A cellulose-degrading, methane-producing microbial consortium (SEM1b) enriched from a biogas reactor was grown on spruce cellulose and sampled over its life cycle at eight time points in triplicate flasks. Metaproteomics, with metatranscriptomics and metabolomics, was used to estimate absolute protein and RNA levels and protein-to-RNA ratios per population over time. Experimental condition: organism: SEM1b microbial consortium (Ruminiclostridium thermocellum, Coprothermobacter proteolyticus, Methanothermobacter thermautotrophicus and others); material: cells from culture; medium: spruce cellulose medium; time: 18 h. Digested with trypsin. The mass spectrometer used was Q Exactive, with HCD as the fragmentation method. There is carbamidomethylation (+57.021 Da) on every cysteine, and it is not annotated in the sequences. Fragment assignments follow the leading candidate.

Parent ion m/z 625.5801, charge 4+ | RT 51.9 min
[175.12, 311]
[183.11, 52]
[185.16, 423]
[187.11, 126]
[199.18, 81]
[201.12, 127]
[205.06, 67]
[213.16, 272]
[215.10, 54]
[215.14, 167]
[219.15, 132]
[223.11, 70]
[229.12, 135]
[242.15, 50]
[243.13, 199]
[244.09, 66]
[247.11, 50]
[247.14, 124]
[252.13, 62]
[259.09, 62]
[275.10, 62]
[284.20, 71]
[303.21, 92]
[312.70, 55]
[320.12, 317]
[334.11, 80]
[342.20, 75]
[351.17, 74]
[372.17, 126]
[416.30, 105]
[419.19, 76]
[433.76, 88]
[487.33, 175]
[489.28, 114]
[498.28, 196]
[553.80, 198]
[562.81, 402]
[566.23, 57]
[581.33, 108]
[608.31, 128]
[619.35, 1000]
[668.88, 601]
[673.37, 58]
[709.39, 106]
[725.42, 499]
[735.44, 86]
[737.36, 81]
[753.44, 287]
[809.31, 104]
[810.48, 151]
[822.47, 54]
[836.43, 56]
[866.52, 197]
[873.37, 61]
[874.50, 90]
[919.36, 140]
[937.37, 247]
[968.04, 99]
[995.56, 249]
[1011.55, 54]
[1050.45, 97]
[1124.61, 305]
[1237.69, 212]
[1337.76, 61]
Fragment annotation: y1 (175.12), y2 (303.21), y3 (416.30), y4 (487.33), y5++ (312.70), y6+++ (247.14), y11++ (668.88), y12++ (725.42), y14++ (810.48), y16++ (874.50), b3 (320.12), b4 (419.19), b5 (566.23), b8 (809.31), b10 (937.37), b11 (1050.45), b10-CH4SO (873.37), b10-H2O (919.36), AGI internal (242.15), GEG internal (244.09), GIL internal (284.20), M[Oxidation]GE internal (334.11), LEE internal (372.17)
Possible identities:
1) DGFVM[Oxidation]GEGAGILILEELDHALKR [99%]
PTMs: oxidation on M5
Elemental formula: C110H179N29O35S
Calculated monoisotopic mass: 2498.2839 Da
Intensity explained: 37%
Backbone bonds with an ion: 15 of 22
From protein: 3-oxoacyl-[acyl-carrier-protein] synthase 2 (SAMN05660923_01068, A0A1H2VBJ3)
Location: 226-248
Precursor neutral mass: 2498.291 Da